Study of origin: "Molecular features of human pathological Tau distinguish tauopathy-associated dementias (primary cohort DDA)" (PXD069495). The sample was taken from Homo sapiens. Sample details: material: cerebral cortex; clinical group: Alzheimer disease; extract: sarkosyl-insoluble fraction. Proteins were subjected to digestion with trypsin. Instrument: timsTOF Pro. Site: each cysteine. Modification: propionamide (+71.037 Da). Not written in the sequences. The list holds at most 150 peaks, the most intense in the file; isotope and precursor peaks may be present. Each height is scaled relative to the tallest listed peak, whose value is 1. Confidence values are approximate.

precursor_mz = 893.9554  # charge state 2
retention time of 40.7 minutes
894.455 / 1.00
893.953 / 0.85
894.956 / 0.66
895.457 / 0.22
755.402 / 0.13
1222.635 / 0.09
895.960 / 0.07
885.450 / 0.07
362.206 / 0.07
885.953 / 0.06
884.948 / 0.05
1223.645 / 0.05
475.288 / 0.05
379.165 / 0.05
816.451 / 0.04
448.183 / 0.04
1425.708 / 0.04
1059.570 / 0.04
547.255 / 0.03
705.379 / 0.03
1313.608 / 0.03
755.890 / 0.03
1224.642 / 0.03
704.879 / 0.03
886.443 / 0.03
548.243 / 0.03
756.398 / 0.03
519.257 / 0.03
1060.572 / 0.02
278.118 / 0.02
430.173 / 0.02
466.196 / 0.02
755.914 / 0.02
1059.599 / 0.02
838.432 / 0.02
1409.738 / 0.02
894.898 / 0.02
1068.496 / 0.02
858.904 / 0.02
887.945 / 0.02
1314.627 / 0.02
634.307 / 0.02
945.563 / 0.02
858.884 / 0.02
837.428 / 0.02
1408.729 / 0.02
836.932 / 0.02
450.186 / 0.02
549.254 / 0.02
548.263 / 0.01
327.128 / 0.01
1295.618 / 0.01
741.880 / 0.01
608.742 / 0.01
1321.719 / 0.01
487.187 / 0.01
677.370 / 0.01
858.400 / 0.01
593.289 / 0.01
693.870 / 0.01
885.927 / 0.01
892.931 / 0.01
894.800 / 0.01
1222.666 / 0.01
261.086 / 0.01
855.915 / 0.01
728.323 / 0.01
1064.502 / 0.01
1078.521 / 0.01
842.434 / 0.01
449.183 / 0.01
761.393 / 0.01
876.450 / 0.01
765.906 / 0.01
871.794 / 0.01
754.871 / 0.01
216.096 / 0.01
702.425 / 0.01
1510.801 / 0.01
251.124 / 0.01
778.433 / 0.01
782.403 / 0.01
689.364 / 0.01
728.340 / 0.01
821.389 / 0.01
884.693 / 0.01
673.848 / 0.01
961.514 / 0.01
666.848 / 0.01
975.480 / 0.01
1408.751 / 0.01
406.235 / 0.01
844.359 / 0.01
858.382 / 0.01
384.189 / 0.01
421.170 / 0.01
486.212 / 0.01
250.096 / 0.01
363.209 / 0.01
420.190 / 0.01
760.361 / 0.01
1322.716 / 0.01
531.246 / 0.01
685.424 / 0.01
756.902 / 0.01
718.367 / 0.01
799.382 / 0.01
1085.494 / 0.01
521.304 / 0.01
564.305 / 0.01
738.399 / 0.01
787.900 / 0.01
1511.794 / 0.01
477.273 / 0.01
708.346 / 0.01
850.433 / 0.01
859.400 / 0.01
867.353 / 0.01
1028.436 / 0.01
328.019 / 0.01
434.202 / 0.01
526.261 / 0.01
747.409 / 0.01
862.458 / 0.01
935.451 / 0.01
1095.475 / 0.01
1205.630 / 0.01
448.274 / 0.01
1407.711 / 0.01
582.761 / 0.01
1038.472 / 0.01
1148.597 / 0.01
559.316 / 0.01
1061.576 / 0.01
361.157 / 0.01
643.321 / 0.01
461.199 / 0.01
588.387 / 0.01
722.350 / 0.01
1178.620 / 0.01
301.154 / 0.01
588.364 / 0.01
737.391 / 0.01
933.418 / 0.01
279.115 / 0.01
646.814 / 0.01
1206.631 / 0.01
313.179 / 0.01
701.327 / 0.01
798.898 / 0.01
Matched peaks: y(3) (362.206), y(4) (475.288), y(5) (588.364), y(6) (702.425), y(7) (816.451), y(9) (1059.570), y(10) (1222.635), y(11) (1321.719), y(12) (1408.751), y(12)++ (704.879), y(13)++ (755.402), y(14)++ (836.932), b(2) (278.118), b(3) (379.165), b(4) (466.196), b(6) (728.323), b(9) (1085.494), b(12) (1425.708), y(10)-NH3 (1205.630), b(2)-NH3 (261.086), b(3)-H2O (361.157), b(4)-H2O (448.183), b(5)-H2O (547.255), b(5)-NH3 (548.243), b(11)-NH3 (1295.618), b(12)-H2O (1407.711), b(13)-H2O++ (754.871), precursor-H2O++ (884.948), precursor-NH3++ (885.450), precursor++ (893.953), y(3) isotope (363.209), b(4)-H2O isotope (449.183), b(5)-H2O isotope (548.263), y(12)++ isotope (705.379), y(14)++ isotope (837.428), precursor-NH3++ isotope (885.953), precursor++ isotope (894.455), precursor++ 2nd isotope (894.956), precursor++ 3rd isotope (895.457), y(9) isotope (1060.572), y(9) 2nd isotope (1061.576), y(10)-NH3 isotope (1206.631), y(10) isotope (1223.645), y(10) 2nd isotope (1224.642), y(11) isotope (1322.716)
Proposed sequence: NYTSVYDKNNLLTNK
Match confidence: 99%
Not ruled out: none
Modified residues: none
Molecular formula: C78H123N21O27
Precursor error: +3.6 ppm
Explained intensity: 74%
Bonds covered: 11 of 14
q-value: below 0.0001
Protein: Guanine deaminase (GDA, Q9Y2T3)
Location: 260-274
Observed mass: 1785.896 Da
Residues the ladder does not order: D7-K8, T13-K15